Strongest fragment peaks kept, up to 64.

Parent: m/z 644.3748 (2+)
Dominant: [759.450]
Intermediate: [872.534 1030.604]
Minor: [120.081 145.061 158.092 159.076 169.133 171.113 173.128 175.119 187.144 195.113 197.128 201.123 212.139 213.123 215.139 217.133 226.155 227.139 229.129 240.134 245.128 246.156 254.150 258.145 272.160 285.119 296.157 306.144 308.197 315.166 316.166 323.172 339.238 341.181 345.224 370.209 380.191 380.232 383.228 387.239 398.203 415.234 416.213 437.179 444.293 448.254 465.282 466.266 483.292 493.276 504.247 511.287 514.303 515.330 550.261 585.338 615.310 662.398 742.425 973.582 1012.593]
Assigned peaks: {"y1+ +R": 175.119, "y2+ +A": 246.156, "y3+ +V": 345.224, "y4+ +V": 444.293, "y5+ +A": 515.330, "y6+ +F": 662.398, "y7+ +P": 759.450, "y7++": 380.232, "y8+ +L": 872.534, "y9+ +T": 973.582, "y10+ +G": 1030.604, "b2+ +GS": 145.061, "b3+ +L": 258.145, "b4+ +G": 315.166, "b5+ +T": 416.213, "y1-NH3+": 158.092, "y2-NH3+": 229.129, "y7-NH3+": 742.425, "y10-H2O+": 1012.593, "b3-H2O+": 240.134, "b5-H2O+": 398.203, "b6-H2O+": 511.287, "internal GT": 159.076, "internal LG": 171.113, "internal SL-CO": 173.128, "internal TL-CO": 187.144, "internal TL-H2O": 197.128, "internal SL": 201.123, "internal TL": 215.139, "internal PF-CO": 217.133, "internal PF": 245.128, "internal LGT-H2O": 254.150, "internal LGT": 272.160, "internal PFA": 316.166, "internal PFAV": 415.234, "internal PFAVV": 514.303, "internal PFAVVA": 585.338, "immonium F": 120.081}
Top hit: GSLGTLPFAVVAR
Reliability: confident
Modified residues: none
Chemical formula: C59H98N16O16
Error: +0.3 ppm
Matched intensity: 81%
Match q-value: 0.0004
Observed mass: 1286.735 Da
Residues the ladder does not order: G1-S2

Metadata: The study covers Spodoptera frugiperda and Trichoplusia ni. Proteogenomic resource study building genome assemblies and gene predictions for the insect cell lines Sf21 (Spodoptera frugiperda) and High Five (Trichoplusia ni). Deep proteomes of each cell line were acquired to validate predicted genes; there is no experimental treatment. Recorded for this sample: strain: Sf21; material: cells; extract: tryptic peptides, high pH reversed-phase prefractionated; method: MaxQuant Andromeda peak list, HCD FTMS. The digestion used trypsin. Peaks come from MaxQuant's processed lists, in which most multiply charged fragments are given as 1+.